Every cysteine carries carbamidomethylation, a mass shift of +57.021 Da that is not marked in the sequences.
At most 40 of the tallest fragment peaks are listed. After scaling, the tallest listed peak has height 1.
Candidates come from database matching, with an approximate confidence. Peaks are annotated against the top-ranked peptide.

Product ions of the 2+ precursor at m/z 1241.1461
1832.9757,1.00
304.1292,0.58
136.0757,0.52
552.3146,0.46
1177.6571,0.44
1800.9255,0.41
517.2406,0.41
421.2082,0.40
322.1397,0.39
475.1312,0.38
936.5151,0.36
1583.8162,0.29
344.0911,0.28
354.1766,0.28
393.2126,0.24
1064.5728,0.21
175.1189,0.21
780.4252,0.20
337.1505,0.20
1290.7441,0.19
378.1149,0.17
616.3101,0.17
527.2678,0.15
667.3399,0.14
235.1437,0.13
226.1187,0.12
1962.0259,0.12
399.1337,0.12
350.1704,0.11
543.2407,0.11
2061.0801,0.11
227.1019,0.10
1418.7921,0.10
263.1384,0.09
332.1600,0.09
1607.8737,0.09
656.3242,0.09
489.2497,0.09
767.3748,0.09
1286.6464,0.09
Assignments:
- y1, 175.1189
- y4, 552.3146
- y5, 667.3399
- y6, 780.4252
- y8, 936.5151
- y9, 1064.5728
- y10, 1177.6571
- y11, 1290.7441
- y12, 1418.7921
- y16, 1832.9757
- y17, 1962.0259
- y18, 2061.0801
- b3, 322.1397
- b4, 421.2082
- b3-H2O, 304.1292
- a4, 393.2126
- int(EP), 227.1019
- int(YV-CO), 235.1437
- int(YV), 263.1384
- int(SYV-H2O), 332.1600
- int(SYV), 350.1704
- int(PESTQ), 543.2407
- int(PESTQI), 656.3242
- Y immonium, 136.0757
ID: ASYVVEPESTQILQGVLDTYIR, uncertain; ASYVVEPESTQILQGVLDTYLR, uncertain
Measured neutral mass: 2480.278 Da

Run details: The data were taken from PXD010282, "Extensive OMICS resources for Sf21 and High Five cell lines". Species in the dataset: Spodoptera frugiperda and Trichoplusia ni. Conditions of this sample: strain: Sf21; material: cells; extract: tryptic peptides, high pH reversed-phase prefractionated; method: MaxQuant Andromeda peak list, HCD FTMS. Enzyme: trypsin. The peak lists were processed by MaxQuant, which moves fragments of known charge to their 1+ m/z.